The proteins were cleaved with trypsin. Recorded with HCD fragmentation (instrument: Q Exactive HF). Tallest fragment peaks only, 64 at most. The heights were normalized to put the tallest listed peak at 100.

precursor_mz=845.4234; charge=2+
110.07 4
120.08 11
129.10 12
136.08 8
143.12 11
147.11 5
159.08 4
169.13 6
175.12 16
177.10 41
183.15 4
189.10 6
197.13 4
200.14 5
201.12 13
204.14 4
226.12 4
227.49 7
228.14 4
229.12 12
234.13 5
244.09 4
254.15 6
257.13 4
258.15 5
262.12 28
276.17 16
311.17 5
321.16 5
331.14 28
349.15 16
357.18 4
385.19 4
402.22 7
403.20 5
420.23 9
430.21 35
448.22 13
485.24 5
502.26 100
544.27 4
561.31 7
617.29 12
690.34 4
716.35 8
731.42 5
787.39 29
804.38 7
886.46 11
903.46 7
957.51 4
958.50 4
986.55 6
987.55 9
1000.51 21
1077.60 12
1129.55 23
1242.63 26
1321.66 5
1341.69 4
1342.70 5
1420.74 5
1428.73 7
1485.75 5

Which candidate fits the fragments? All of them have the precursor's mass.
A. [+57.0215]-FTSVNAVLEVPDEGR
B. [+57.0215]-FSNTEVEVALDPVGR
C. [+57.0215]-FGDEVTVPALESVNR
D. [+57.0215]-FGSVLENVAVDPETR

D, i.e. [+57.0215]-FGSVLENVAVDPETR. Matched ions (b and y): 2 for A, 2 for B, 4 for C and 19 for D.

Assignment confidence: 0.85
Annotated peaks: 502.26 (y4), 177.10 (a1), 430.21 (b4-H2O), 787.39 (y7), 331.14 (b3-H2O), 262.12 (b2), 1242.63 (y11), 1129.55 (y10), 1000.51 (y9), 349.15 (b3), 175.12 (y1), 276.17 (y2), 448.22 (b4), 617.29 (y5), 120.08 (imm F), 886.46 (y8), 420.23 (a4), 1428.73 (y13), 561.31 (b5), 804.38 (b7), 903.46 (b8), 1485.75 (y14), 321.16 (a3), 485.24 (y4-NH3), 1342.70 (y12 M+1), 234.13 (a2), 690.34 (b6), 244.09 (int EN), 357.18 (int LEN), 1341.69 (y12)